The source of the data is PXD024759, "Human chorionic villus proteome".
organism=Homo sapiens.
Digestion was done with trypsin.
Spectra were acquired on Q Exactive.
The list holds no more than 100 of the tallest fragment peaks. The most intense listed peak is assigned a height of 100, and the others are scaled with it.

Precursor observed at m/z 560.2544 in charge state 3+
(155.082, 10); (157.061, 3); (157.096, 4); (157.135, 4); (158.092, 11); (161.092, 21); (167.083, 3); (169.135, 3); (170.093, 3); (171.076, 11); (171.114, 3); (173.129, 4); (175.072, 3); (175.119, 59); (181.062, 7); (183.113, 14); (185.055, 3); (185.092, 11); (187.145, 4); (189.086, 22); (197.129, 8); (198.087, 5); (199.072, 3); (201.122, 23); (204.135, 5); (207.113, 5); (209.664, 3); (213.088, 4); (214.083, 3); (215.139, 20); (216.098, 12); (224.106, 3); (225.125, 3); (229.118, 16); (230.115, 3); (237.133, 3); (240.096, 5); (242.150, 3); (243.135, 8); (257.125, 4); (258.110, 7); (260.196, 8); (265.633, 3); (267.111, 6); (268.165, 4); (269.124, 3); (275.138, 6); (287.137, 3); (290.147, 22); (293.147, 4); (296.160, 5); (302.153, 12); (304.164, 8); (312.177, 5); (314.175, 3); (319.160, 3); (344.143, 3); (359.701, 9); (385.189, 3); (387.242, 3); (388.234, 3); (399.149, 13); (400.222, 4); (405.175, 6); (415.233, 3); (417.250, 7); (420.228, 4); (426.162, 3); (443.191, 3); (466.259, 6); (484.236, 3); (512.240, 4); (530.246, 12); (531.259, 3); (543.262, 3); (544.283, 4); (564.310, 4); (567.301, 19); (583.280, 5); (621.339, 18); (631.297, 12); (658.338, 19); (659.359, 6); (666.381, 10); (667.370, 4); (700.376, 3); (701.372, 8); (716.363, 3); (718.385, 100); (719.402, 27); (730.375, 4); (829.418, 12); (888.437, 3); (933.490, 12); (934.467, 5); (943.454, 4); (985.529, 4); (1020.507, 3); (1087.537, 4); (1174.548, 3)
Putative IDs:
#1 LDDPSGSNYVTAM[Oxidation]HR (firm, 99%)
Modifications: oxidation on M13 | Precursor mass error: -0.2 ppm | Explained intensity: 20% | Backbone bonds with an ion: 7 of 14 | Source protein: 17-beta-hydroxysteroid dehydrogenase type 1 (HSD17B1, P14061) | Residues: 268-282 | Neutral mass: 1677.741 Da
Ions assigned:
175.12  y(1)+
312.18  y(2)+
530.25  y(4)+
265.63  y(4)++
631.30  y(5)+
730.38  y(6)+
229.12  b(2)+
344.14  b(3)+
158.09  y(1)-NH3+
512.24  y(4)-H2O+
567.30  y(5)-CH4SO+
201.12  a(2)+